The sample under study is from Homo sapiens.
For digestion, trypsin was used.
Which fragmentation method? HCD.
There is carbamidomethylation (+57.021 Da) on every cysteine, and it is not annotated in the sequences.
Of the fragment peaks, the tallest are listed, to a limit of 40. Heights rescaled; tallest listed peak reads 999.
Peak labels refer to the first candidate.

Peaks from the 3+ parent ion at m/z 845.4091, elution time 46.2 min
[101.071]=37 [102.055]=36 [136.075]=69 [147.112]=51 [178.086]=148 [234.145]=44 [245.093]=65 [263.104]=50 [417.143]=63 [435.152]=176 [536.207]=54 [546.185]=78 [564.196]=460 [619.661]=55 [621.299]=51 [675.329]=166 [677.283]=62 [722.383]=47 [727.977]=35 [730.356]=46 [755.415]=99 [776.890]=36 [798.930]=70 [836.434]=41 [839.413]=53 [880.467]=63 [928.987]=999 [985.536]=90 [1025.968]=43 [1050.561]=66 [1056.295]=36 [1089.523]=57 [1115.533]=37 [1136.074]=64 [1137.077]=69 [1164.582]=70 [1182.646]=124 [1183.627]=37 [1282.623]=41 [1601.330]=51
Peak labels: {"928.987": "y17^2", "675.329": "y7", "755.415": "y14^2", "985.536": "y18^2", "1164.582": "y22^2", "798.930": "y15^2", "136.075": "imm. Y", "1136.074": "y21^2", "880.467": "y16^2", "839.413": "parent-H2O^3", "147.112": "y1", "234.145": "y2", "1115.533": "b20^2", "102.055": "imm. E"}
Peptide call: (carb)-YGGDEIPYSPFRIHALPTGDASK (high, 90%)
PTMs: carbamylation on the N-terminus
Theoretical neutral mass: 2533.2238 Da
Mass error: -7.2 ppm
Bonds covered: 11 of 22
Protein: Filamin-C (FLNC, Q14315)
Location: 1616-1638
Measured neutral mass: 2533.205 Da